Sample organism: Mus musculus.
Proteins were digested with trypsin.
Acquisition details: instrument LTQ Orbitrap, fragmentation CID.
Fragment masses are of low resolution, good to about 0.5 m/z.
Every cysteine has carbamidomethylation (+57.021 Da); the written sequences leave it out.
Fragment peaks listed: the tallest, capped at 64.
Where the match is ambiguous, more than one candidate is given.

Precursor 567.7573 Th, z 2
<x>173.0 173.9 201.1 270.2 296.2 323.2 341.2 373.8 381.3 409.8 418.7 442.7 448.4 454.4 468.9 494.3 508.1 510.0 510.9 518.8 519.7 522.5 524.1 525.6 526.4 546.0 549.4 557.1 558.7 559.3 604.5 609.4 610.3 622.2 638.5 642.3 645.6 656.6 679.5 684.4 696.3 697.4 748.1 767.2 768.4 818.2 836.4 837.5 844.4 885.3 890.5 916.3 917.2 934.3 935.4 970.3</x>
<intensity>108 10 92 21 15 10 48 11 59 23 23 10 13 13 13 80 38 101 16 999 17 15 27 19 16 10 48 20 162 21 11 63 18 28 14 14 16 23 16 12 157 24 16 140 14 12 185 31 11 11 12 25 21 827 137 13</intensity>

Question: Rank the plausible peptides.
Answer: SIS[Phospho]ASDLSFK (99%)

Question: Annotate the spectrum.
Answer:
173.0,a2
201.1,b2
270.2,b3-H3PO4
341.2,b4-H3PO4
381.3,y3
418.7,y8-H3PO4 2+
494.3,y4
508.1,b5-H2O
518.8,prec-H3PO4 2+
524.1,y9 2+
558.7,prec-H2O 2+
609.4,y5
610.3,y5 iso1
696.3,y6
697.4,y6 iso1
767.2,y7
836.4,y8-H3PO4
837.5,y8-H3PO4 iso1
890.5,b9-H3PO4
916.3,y8-H2O
934.3,y8
935.4,y8 iso1

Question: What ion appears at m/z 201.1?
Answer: The ion at m/z 201.1 is b2, corresponding to the first 2 residues (SI), charge 1+.